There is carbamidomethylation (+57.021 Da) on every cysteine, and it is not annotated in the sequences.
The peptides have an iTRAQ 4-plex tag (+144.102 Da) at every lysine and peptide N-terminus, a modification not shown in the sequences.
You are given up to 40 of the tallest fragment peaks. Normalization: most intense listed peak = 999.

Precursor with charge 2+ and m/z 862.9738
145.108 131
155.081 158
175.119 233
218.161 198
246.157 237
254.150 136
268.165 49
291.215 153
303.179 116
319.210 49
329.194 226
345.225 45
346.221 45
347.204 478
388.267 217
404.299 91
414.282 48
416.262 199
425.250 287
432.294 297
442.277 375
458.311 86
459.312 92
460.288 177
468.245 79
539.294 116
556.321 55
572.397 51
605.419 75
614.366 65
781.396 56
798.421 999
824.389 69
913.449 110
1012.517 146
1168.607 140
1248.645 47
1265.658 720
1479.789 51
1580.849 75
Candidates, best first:
1. TTLPGVVDGANNPGIR | 0.99
Modified residues: only the fixed ones | Calculated mass: 1723.9339 Da | Explained intensity: 80% | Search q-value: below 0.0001 | Protein: Acid sphingomyelinase-like phosphodiesterase 3b (Smpdl3b, P58242) | Residues: 308-323 | Taxon: Mus musculus | Observed mass: 1723.933 Da
Annotated peaks: y1 = 175.119, y3 = 345.225, y4 = 442.277, y5 = 556.321, y8 = 798.421, y9 = 913.449, y10 = 1012.517, y12 = 1168.607, y13 = 1265.658, y15 = 1479.789, b1 = 246.157, b2 = 347.204, b3 = 460.288, b5 = 614.366, y4-NH3 = 425.250, y5-NH3 = 539.294, y8-NH3 = 781.396, b2-H2O = 329.194, a1 = 218.161, a2 = 319.210, a3 = 432.294, int PG = 155.081, int PGV = 254.150, int LPG = 268.165, int PGVVD = 468.245, cleaved tag = 145.108

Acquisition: Source species: Mus musculus. The sample: material: sperm; itraq mix: Cmtm4 knockout and wild type. The peptides come from proteins digested with trypsin. Instrument: Q Exactive.